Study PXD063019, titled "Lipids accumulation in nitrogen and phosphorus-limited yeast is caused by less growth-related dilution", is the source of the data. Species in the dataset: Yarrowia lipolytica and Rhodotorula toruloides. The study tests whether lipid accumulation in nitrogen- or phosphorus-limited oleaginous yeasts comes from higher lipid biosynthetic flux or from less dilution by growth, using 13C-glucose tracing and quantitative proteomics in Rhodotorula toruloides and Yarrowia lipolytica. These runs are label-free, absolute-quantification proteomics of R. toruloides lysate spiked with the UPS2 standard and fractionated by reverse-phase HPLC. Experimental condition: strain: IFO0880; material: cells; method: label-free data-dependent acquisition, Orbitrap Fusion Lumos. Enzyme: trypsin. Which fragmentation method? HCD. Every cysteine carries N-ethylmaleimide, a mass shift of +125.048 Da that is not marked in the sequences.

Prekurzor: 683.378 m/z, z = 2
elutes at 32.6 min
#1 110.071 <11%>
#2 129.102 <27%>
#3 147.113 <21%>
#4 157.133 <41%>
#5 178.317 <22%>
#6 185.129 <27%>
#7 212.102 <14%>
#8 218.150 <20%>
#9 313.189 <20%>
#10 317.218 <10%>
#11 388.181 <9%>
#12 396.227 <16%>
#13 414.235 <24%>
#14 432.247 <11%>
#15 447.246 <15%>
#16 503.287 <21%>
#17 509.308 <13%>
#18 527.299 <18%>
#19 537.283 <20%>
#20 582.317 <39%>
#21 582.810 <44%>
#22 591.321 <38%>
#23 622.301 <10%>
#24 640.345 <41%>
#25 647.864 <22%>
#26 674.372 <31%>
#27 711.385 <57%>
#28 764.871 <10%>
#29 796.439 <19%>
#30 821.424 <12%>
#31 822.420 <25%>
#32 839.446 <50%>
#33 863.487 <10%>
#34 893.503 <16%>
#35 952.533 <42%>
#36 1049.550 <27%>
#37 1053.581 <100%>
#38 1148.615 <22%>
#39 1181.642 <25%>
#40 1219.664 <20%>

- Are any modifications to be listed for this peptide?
  No, there is none to report.

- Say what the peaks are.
    147.113 y1
  218.150 y2
  317.218 y3
  432.247 y4
  503.287 y5
  640.345 y6
  711.385 y7
  839.446 y8
  952.533 y9
  1053.581 y10
  527.299 y10++
  1181.642 y11
  591.321 y11++
  647.864 y12++
  185.129 b2
  313.189 b3
  414.235 b4
  863.487 b8
  1049.550 b10
  1148.615 b11
  1219.664 b12
  129.102 y1-H2O
  821.424 y8-H2O
  822.420 y8-NH3
  582.317 y11-H2O++
  582.810 y11-NH3++
  396.227 b4-H2O
  509.308 b5-H2O
  157.133 a2
  674.372 p-H2O++
  110.071 imm(H)

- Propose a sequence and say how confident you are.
  - ALQTLQAHADVAK: near certain

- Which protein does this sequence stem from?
  60S ribosomal protein l2 (Rt10032_c10g4331, A0A511KLF9, Rhodotorula toruloides), residues 172 to 184; number of other genes with the same peptide: 2.

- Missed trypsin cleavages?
  No.

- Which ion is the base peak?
  m/z 1053.581 corresponds to y10, i.e. the last 10 residues (TLQAHADVAK), charge 1+.

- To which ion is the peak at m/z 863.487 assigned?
  The peak at m/z 863.487 is assigned to b8, which represents the first 8 residues (ALQTLQAH), charge 1+.